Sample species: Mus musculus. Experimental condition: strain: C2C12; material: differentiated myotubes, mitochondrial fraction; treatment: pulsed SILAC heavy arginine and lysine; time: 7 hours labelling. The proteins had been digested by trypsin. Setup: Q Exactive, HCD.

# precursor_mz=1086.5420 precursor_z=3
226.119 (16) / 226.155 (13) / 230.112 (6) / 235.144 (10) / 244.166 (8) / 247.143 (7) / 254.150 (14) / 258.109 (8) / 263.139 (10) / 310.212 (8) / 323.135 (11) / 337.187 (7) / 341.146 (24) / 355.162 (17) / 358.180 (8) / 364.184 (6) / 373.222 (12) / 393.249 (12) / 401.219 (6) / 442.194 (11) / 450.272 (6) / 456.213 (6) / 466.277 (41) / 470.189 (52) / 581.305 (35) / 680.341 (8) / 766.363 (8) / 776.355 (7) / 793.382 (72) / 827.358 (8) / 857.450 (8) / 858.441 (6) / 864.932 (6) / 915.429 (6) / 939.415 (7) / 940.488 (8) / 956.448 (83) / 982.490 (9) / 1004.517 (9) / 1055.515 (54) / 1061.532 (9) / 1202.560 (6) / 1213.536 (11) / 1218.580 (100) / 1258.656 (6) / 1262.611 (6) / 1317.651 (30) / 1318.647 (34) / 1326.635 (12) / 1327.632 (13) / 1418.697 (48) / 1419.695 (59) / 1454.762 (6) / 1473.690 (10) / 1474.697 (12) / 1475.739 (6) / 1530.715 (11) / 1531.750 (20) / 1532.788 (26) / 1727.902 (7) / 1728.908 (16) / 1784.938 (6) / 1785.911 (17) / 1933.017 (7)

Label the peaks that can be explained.
466.277	y3
581.305	y4
793.382	y6
956.448	y7
1055.515	y8
1218.580	y9
1317.651	y10
1418.697	y11
1727.902	y14
1784.938	y15
341.146	b3
470.189	b4
827.358	b7
1213.536	b10
1326.635	b11
1473.690	b12
1530.715	b13
776.355	y6-NH3
939.415	y7-NH3
323.135	b3-H2O
442.194	a4
226.119	PQ internal
230.112	QE-CO internal
235.144	VY-CO internal
254.150	GPV internal
258.109	QE internal
263.139	VY internal
310.212	PVL internal
355.162	PQE internal
358.180	PIM[+15.9949] internal
364.184	TVY internal
401.219	FGPV internal
456.213	PDDK internal
1318.647	y10 13C
1327.632	b11 13C
1419.695	y11 13C
1474.697	b12 13C

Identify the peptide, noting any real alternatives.
1) DPQEPIM[+15.9949]KEEIFGPVLTVYVYPDDKYR, very strong, 99%

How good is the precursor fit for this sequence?
The calculated m/z is 1086.5407, so the error is +1.2 ppm.

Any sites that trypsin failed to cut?
n = 2; after K8 and K25.

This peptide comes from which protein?
Delta-1-pyrroline-5-carboxylate dehydrogenase, mitochondrial (Aldh4a1, Q8CHT0), residues 437 to 463.

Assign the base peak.
Peak m/z 1218.580 -> y9: the last 9 residues (YVYPDDKYR), charge 1+.